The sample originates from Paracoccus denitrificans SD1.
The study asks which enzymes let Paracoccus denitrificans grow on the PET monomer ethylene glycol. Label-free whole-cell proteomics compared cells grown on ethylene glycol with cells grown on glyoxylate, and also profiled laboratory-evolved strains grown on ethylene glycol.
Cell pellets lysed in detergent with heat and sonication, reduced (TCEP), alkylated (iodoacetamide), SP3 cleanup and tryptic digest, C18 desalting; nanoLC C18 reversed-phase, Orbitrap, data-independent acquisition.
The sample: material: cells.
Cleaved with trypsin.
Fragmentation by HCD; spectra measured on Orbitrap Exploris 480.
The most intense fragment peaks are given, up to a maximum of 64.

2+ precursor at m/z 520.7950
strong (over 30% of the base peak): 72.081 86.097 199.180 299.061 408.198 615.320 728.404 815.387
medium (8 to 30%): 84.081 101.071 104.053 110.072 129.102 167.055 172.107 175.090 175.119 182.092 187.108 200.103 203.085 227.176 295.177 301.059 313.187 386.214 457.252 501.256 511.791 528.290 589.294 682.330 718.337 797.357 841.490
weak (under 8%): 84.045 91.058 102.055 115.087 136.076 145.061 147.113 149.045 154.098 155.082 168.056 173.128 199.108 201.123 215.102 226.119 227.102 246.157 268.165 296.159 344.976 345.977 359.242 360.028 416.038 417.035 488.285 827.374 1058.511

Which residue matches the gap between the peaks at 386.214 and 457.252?
gap=71.038; residue=alanine (A); residue mass=71.037

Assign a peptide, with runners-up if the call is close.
{"QAILSAAGPGR": "confident, 99%"}

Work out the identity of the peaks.
84.045 immonium Q-NH3
86.097 immonium L/I
101.071 a1
155.082 int(GP)
172.107 a2
173.128 int(LS-CO)
175.119 y1
182.092 b2-H2O
199.180 int(IL-CO)
200.103 b2
201.123 int(LS)
226.119 int(AGP)
227.176 int(IL)
295.177 b3-H2O
296.159 b3-NH3
313.187 b3
386.214 y4
457.252 y5
511.791 parent-H2O++
528.290 y6
615.320 y7
728.404 y8
841.490 y9

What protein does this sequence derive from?
Beta-lactamase domain protein (Pden_1772, A1B2X5), residues 48 to 58.

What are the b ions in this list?
b2 and b3.